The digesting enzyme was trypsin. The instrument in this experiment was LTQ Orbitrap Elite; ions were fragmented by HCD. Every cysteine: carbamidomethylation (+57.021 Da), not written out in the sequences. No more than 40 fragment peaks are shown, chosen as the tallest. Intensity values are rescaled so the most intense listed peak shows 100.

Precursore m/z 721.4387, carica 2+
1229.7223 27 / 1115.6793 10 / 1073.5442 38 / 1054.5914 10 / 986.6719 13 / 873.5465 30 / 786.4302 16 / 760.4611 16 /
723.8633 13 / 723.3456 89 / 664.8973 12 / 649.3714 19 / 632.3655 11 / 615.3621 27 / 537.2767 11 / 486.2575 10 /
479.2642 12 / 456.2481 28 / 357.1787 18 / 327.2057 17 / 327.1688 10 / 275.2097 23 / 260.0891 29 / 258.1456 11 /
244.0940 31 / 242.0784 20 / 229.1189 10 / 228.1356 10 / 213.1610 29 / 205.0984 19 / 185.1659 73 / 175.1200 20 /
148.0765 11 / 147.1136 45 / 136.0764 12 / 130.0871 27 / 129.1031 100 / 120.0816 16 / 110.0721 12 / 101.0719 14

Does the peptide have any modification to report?
Modifications to report: none.

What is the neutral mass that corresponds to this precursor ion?
Evaluating 2 × (m/z − 1.00728) gives 1440.863 Da.

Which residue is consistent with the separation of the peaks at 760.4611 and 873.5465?
Taking the difference yields 113.0854, in agreement with leucine or isoleucine (L/I), residue mass 113.0841.

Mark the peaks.
147.11 y1 +K
275.21 y2 +K
632.37 y5 +DEI
760.46 y6 +K
873.55 y7 +L
1115.68 y9 +EI
1229.72 y10 +N
615.36 y10^2
664.90 y11^2 +V
213.16 b2 +LV
327.21 b3 +N
456.25 b4 +E
1054.59 b9
129.10 y1-H2O
130.09 y1-NH3
185.17 a2
244.09 internal NE
357.18 internal NEI
486.26 internal LKDE

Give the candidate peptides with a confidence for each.
LVNEILKDEIKK (prob. 0.99)

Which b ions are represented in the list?
b2, b3, b4 and b9.

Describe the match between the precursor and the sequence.
Theoretical m/z = 721.4349, thus error = +5.3 ppm.

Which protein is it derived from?
Bola-like protein (CAALFM_C701440WA, Q5AGV3), residues 100 to 111.